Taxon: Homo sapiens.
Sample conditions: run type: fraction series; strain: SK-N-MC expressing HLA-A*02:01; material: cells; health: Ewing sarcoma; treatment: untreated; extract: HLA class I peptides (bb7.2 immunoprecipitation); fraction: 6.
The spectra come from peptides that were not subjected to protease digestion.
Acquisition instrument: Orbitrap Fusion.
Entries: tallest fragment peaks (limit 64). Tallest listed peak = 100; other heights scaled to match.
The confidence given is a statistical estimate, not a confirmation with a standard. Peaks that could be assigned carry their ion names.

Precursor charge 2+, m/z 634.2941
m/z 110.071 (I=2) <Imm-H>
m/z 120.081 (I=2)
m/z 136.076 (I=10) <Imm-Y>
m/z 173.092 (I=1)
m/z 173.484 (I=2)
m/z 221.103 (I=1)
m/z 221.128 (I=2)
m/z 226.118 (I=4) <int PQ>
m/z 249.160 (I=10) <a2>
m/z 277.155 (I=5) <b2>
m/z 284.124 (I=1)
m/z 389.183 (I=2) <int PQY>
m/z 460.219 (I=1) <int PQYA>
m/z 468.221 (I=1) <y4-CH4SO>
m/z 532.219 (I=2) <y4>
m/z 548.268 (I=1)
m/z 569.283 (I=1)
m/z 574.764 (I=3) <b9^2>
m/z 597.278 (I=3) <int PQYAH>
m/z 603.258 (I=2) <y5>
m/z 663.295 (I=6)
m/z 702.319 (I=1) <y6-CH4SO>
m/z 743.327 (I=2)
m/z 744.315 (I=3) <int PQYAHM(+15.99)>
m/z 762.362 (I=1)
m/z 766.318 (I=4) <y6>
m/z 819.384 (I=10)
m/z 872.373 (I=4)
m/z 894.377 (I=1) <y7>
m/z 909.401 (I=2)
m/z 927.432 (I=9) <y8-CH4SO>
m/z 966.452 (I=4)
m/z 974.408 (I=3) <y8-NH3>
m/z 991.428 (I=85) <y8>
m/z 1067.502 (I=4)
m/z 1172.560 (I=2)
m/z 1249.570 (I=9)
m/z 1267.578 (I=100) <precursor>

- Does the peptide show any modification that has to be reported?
  Yes. Modification entry: oxidation on M8.

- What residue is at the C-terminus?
  T, that is, threonine.

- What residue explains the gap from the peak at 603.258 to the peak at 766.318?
  The gap is 163.060, which matches tyrosine (Y), residue mass 163.063.

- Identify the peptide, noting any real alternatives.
  YLPQYAHM(+15.99)QT
Probability: 0.99

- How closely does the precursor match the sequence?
  Referenced to the computed m/z of 634.2924, the error is +2.6 ppm.

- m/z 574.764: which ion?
  At m/z 574.764 the ion is b9^2, which denotes the first 9 residues (YLPQYAHMQ), charge 2+.

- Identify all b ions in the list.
  b2 and b9.

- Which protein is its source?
  RNA-binding motif, single-stranded-interacting protein 1 (RBMS1, P29558), residues 366 to 375.